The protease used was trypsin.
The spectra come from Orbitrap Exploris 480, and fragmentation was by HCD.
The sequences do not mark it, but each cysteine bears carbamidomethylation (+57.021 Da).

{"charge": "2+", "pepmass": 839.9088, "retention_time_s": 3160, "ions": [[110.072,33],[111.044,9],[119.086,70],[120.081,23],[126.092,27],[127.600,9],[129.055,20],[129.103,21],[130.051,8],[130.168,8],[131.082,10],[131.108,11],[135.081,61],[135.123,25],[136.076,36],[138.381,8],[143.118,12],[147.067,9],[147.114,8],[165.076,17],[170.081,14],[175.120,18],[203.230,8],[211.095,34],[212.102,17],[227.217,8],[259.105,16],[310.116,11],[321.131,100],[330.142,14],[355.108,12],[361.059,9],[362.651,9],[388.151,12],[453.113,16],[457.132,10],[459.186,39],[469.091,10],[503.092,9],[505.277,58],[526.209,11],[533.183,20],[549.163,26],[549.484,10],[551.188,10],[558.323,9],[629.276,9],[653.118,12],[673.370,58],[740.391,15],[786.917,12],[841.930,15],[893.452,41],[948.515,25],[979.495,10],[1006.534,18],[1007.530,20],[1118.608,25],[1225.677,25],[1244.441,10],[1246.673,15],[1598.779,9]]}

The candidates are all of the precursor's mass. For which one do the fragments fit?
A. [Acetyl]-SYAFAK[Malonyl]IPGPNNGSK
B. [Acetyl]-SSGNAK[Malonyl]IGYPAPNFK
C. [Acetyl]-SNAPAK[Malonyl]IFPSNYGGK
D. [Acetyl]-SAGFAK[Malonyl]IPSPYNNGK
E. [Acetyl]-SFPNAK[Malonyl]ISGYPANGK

Result: B, [Acetyl]-SSGNAK[Malonyl]IGYPAPNFK.

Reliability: very high
Ion assignments: 147.114: y1+ +K | 505.277: y4+ +PNF | 673.370: y6+ +PA | 893.452: y8+ +GY | 1006.534: y9+ +I | 130.051: b1+ +[Acetyl]-S | 388.151: b4+ +SGN | 459.186: b5+ +A | 129.103: y1-H2O+ | 259.105: internal-SGN | 330.142: internal-SGNA | 120.081: imm(F) | 136.076: imm(Y) | 1007.530: y9+ M+1